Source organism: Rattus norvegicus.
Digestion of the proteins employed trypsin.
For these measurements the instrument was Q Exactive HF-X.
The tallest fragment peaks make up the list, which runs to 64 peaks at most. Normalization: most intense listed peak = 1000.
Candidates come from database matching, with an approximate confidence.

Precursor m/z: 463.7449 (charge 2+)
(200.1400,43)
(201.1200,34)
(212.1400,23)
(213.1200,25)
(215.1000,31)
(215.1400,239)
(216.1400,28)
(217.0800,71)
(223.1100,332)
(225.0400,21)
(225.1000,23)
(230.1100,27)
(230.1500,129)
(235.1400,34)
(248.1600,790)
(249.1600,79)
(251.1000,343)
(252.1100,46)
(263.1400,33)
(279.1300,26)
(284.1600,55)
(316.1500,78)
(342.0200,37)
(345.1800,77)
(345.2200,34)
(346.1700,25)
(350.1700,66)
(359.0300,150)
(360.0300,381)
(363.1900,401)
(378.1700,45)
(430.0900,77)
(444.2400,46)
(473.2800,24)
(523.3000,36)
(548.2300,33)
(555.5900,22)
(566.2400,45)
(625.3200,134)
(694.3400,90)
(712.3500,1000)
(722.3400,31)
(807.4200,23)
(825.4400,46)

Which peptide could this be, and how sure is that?
TLSYVDTK
Conf.: 99%

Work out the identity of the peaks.
215.1400 -> b2; 230.1500 -> y2-H2O; 248.1600 -> y2; 263.1400 -> YV internal; 284.1600 -> b3-H2O; 316.1500 -> VDT internal; 345.1800 -> y3-H2O; 350.1700 -> SYV internal; 363.1900 -> y3; 378.1700 -> YVD internal; 444.2400 -> y4-H2O; 625.3200 -> y5; 694.3400 -> y6-H2O; 712.3500 -> y6; 807.4200 -> y7-H2O; 825.4400 -> y7

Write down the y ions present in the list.
y2, y3, y5, y6 and y7.

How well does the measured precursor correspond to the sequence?
Calculation gives m/z 463.7451, hence an error of -0.4 ppm.

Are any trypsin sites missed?
There are none.